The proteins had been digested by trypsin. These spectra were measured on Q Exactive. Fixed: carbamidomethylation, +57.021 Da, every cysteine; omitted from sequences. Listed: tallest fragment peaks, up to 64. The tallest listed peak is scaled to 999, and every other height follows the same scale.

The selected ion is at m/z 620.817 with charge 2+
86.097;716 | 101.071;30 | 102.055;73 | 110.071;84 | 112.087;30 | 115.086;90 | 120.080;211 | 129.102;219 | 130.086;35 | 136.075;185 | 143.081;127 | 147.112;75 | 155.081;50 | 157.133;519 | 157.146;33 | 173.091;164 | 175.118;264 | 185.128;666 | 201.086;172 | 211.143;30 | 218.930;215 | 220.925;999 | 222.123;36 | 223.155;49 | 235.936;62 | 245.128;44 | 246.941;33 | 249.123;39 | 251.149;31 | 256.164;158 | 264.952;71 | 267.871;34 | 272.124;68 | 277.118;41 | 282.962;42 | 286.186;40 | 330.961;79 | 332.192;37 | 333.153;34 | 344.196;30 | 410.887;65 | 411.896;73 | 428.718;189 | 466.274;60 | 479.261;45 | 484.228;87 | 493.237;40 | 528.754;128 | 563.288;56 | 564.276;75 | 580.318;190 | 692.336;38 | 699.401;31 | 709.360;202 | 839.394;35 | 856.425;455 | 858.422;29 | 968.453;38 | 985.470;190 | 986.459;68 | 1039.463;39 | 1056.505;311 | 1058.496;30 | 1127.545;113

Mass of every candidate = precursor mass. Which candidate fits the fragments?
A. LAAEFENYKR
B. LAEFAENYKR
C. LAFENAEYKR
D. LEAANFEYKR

(A)

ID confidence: 99%
Annotation:
175.118,y1
466.274,y3
580.318,y4
709.360,y5
856.425,y6
428.718,y6++
985.470,y7
493.237,y7++
1056.505,y8
528.754,y8++
1127.545,y9
564.276,y9++
185.128,b2
256.164,b3
286.186,y2-NH3
563.288,y4-NH3
692.336,y5-NH3
839.394,y6-NH3
484.228,y7-H2O++
157.133,a2
115.086,internal-AA-CO
143.081,internal-AA
173.091,internal-AE-CO
201.086,internal-AE
249.123,internal-EF-CO
272.124,internal-AAE
277.118,internal-EF
86.097,imm. L/I
102.055,imm. E
112.087,imm. R-NH3
120.080,imm. F
136.075,imm. Y